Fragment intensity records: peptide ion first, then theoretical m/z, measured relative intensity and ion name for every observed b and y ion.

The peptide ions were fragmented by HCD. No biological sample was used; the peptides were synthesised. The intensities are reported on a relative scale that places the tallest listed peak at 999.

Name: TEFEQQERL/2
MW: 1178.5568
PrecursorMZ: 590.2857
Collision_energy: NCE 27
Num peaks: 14
231.098 559 b2
288.203 70 y2
337.185 30 y5++
378.166 80 b3
417.246 90 y3
475.241 180 y7++
507.209 40 b4
524.738 10 b8++
545.304 170 y4
635.267 10 b5
673.363 330 y5
802.405 380 y6
949.474 999 y7
1078.516 40 y8

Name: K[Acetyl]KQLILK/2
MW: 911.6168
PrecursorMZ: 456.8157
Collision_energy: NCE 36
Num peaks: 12
147.113 999 y1
260.197 679 y2
270.679 50 b4++
299.208 370 b2
373.281 120 y3
427.266 390 b3
486.365 90 y4
540.350 649 b4
614.424 160 y5
653.434 350 b5
742.519 120 y6
766.519 30 b6

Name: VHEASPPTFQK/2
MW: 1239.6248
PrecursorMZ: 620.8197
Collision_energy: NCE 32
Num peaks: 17
147.113 80 y1
237.135 999 b2
275.171 90 y2
366.177 460 b3
422.240 120 y3
437.214 90 b4
523.287 30 y4
524.246 160 b5
571.285 689 y10++
620.340 500 y5
717.393 829 y6
804.425 280 y7
819.400 50 b8
875.462 370 y8
966.468 40 b9
1004.505 759 y9
1094.526 30 b10

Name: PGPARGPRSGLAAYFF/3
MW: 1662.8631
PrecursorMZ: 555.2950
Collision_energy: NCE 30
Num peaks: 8
166.086 460 y1
313.155 240 y2
559.315 60 b12++
594.833 519 b13++
676.365 999 b14++
749.899 320 b15++
755.402 10 y14++
783.912 10 y15++

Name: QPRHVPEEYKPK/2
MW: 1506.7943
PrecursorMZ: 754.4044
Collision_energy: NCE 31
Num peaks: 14
147.113 90 y1
244.166 999 y2
372.261 100 y3
382.220 40 b3
535.324 90 y4
568.778 80 b9++
618.347 230 b5
632.825 90 b10++
641.849 60 y10++
681.352 150 b11++
890.462 110 y7
973.485 200 b8
1136.548 130 b9
1264.643 579 b10

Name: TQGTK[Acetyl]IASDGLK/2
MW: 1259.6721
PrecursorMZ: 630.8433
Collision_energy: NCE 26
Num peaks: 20
147.113 60 y1
230.114 480 b2
287.135 70 b3
317.218 70 y3
388.183 30 b4
432.245 20 y4
437.256 10 y8++
487.779 20 y9++
516.290 40 y10++
519.277 100 y5
558.288 40 b5
580.320 80 y11++
590.314 270 y6
671.372 30 b6
703.398 220 y7
742.409 10 b7
873.504 140 y8
974.552 100 y9
1031.573 999 y10
1114.574 10 b11

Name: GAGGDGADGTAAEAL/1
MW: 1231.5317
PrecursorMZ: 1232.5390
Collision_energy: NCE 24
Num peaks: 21
332.182 10 y3
358.136 40 b5
403.219 20 y4
474.256 30 y5
486.194 50 b7
575.304 30 y6
601.221 250 b8
632.325 170 y7
658.243 70 b9
747.352 170 y8
759.290 280 b10
818.389 40 y9
830.328 420 b11
875.411 210 y10
901.365 509 b12
990.437 30 y11
1030.407 999 b13
1047.459 80 y12
1101.444 889 b14
1104.480 290 y13
1175.517 10 y14

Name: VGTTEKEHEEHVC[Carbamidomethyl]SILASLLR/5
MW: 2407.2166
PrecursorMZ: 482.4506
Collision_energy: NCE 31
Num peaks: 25
157.097 70 b2
175.119 260 y1
201.147 50 y3++
244.663 70 y4++
258.145 30 b3
288.203 789 y2
401.287 430 y3
426.530 20 b11+++
459.553 20 b12+++
488.319 999 y4
506.241 120 b9++
512.896 90 b13+++
541.907 140 b14+++
559.356 609 y5
639.291 270 b11++
672.440 110 y6
688.826 210 b12++
768.841 140 b13++
812.357 430 b14++
868.899 230 b15++
925.441 60 b16++
960.960 30 b17++
1011.474 20 b9
1140.517 30 b10
1277.576 20 b11

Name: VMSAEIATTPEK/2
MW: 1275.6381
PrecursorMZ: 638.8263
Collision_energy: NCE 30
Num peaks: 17
147.113 50 y1
231.116 340 b2
276.155 10 y2
318.148 100 b3
373.208 390 y3
389.185 20 b4
474.256 140 y4
518.228 50 b5
575.304 150 y5
589.292 20 y11++
631.312 20 b6
646.341 370 y6
759.425 300 y7
888.467 260 y8
959.504 210 y9
1046.536 999 y10
1177.577 110 y11

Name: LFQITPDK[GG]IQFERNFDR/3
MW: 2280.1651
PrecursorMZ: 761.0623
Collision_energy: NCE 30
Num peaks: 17
175.119 150 y1
261.160 140 b2
276.132 130 y4++
354.183 10 y5++
389.218 270 b3
502.302 30 b4
556.268 20 y8++
603.350 20 b5
612.810 20 y9++
707.358 20 y5
733.879 240 y10++
791.392 70 y11++
839.918 999 y12++
890.442 929 y13++
946.984 739 y14++
1011.014 390 y15++
1084.548 50 y16++

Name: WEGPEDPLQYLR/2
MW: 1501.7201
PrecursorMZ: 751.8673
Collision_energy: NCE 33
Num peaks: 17
175.119 100 y1
288.203 60 y2
316.129 150 b2
373.151 50 b3
395.235 30 y6++
451.266 140 y3
565.796 100 y9++
579.325 90 y4
594.306 70 y10++
692.409 40 y5
714.273 20 b6
789.462 999 y6
904.489 180 y7
1033.531 60 y8
1130.584 130 y9
1187.605 430 y10
1316.648 90 y11

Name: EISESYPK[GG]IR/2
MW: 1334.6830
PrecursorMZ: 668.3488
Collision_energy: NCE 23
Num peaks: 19
175.119 70 y1
243.134 180 b2
288.203 30 y2
330.166 50 b3
395.732 10 y5++
439.248 20 y6++
459.209 60 b4
503.769 30 y7++
530.341 30 y3
546.241 60 b5
547.285 370 y8++
603.828 40 y9++
627.394 999 y4
709.304 70 b6
790.457 270 y5
877.489 380 y6
1006.532 140 y7
1093.564 500 y8
1161.579 30 b9

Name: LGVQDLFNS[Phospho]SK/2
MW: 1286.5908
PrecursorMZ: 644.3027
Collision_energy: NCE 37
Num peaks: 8
147.113 839 y1
171.113 999 b2
234.145 170 y2
270.181 400 b3
513.267 220 b5
515.186 280 y4
662.255 430 y5
890.366 549 y7